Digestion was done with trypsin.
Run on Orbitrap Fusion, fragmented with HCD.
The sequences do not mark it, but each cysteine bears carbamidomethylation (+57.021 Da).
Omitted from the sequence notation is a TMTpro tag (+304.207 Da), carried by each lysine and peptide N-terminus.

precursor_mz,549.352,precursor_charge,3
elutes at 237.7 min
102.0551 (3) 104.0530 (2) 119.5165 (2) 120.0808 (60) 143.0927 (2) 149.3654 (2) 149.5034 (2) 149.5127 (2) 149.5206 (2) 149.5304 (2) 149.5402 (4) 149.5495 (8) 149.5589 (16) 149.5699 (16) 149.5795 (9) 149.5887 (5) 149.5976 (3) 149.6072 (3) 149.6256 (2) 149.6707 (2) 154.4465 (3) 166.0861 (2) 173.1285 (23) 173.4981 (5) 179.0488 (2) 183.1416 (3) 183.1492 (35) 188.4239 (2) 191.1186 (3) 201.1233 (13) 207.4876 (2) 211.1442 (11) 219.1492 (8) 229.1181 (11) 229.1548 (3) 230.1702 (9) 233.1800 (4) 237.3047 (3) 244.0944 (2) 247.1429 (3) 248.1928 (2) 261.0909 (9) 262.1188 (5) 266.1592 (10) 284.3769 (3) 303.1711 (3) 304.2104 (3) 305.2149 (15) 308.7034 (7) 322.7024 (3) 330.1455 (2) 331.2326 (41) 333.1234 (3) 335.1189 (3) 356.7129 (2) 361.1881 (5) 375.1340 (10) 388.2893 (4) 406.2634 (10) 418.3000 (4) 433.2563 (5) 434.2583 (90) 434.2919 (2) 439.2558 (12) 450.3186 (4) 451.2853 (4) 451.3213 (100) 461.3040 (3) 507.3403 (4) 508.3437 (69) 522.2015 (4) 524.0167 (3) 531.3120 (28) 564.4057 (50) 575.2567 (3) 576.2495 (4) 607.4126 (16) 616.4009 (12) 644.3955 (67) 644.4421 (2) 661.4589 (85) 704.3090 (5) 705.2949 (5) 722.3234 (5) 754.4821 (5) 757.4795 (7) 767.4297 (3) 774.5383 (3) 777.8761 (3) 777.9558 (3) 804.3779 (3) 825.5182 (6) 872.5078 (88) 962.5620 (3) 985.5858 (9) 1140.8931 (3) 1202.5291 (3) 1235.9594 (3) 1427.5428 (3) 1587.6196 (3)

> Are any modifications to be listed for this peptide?
No, nothing to report.

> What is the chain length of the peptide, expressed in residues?
Its length is 9 residues.

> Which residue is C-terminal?
Lysine, i.e. K.

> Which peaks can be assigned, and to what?
451.3213 → y1+
564.4057 → y2+
661.4589 → y3+
331.2326 → y3++
774.5383 → y4+
434.2583 → b1+
531.3120 → b2+
644.3955 → b3+
757.4795 → b4+
872.5078 → b5+
985.5858 → b6+
434.2919 → y1-NH3+
406.2634 → a1+
616.4009 → a3+
183.1492 → PI-CO internal
201.1233 → LD-CO internal
211.1442 → PI internal
229.1181 → LD internal
439.2558 → PILD internal
102.0551 → immonium E
305.2149 → whole tag

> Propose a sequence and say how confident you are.
1. EPILDLPLK - high, 99%